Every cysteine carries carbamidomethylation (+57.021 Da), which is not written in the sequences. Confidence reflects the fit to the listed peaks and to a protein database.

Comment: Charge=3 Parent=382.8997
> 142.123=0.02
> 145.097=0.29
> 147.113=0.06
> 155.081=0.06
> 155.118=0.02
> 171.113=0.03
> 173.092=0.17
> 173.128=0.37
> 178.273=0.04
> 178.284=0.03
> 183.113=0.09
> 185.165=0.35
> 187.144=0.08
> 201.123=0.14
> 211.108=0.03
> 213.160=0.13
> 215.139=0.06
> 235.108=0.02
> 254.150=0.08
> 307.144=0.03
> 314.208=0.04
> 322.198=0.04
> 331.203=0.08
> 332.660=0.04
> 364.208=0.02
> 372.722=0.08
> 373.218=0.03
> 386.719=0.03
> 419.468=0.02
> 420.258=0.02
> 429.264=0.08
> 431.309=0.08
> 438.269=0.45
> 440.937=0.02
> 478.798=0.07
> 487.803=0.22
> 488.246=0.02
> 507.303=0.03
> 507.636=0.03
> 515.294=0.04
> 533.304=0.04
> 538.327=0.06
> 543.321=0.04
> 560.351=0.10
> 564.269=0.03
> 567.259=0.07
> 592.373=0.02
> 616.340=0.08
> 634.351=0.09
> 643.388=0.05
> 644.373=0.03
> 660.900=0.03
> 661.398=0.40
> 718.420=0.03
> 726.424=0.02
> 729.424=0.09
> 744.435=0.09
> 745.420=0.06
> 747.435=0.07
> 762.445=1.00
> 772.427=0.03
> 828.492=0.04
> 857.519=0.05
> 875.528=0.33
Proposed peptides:
#1 ATVLTTERKK, firm, 99%
PTMs: none; Calculated mass: 1145.6768 Da; Share of listed intensity explained: 83%; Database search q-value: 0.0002; Measured neutral mass: 1145.677 Da; Order not shown by the fragments: R8-K9
Fragment annotation:
y1: 147.11
y3: 431.31
y4: 560.35
y5: 661.40
y5^2: 331.20
y6: 762.45
y7: 875.53
y7^2: 438.27
y8^2: 487.80
y9^2: 538.33
b2: 173.09
y4-NH3: 543.32
y5-H2O: 643.39
y5-NH3: 644.37
y5-H2O^2: 322.20
y6-H2O: 744.44
y6-NH3: 745.42
y6-H2O^2: 372.72
y7-H2O: 857.52
y7-H2O^2: 429.26
y8-H2O^2: 478.80
b2-H2O: 155.08
b3-H2O: 254.15
a2: 145.10
internal TV-CO: 173.13
internal TV-H2O: 183.11
internal VL-CO: 185.17
internal LT-CO: 187.14
internal TV: 201.12
internal VL: 213.16
internal LT: 215.14
internal TVL: 314.21
internal TTER: 488.25
internal TERK: 515.29

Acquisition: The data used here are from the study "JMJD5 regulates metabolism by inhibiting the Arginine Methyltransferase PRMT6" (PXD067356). Species listed for the study: Homo sapiens and Mus musculus. PAC digest on HILIC beads (KingFisher) with trypsin; nanoLC on 25 cm Aurora C18 column, 70 min gradient; Orbitrap Fusion Lumos, DIA mode (45 windows). Experimental condition: genotype: JMJD5 catalytically dead mutant. The proteins underwent trypsin digestion. Spectra were recorded on Orbitrap Fusion Lumos using HCD fragmentation.